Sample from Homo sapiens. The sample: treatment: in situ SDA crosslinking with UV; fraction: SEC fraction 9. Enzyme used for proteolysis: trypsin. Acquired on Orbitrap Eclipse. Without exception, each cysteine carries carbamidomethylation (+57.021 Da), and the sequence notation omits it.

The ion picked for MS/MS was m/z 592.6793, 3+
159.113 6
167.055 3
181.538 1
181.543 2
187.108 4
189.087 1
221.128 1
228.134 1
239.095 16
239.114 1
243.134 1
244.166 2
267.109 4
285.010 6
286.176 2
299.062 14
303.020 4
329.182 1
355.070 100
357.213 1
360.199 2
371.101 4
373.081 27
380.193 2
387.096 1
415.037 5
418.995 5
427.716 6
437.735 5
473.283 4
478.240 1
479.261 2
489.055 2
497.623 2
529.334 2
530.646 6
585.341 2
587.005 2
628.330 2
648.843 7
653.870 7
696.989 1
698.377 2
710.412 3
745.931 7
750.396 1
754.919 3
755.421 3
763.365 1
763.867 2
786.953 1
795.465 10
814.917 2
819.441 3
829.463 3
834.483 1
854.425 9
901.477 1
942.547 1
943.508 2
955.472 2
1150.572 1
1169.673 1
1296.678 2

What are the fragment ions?
360.199: y3 +ANR | 473.283: y4 +I | 829.463: y7 +NNK | 942.547: y8 +I | 1169.673: y10 +NL | 585.341: y10^2+ | 653.870: y11^2+ +H | 710.412: y12^2+ +L | 745.931: y13^2+ +A | 497.623: y13^3+ | 795.465: y14^2+ +V | 530.646: y14^3+ | 187.108: b2 +SV | 286.176: b3 +V | 357.213: b4 +A | 834.483: b8 | 786.953: y14-NH3^2+ | 159.113: a2 | 587.005: precursor-NH3^3+

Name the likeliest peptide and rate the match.
- SVVALHNLINNKIANR	99%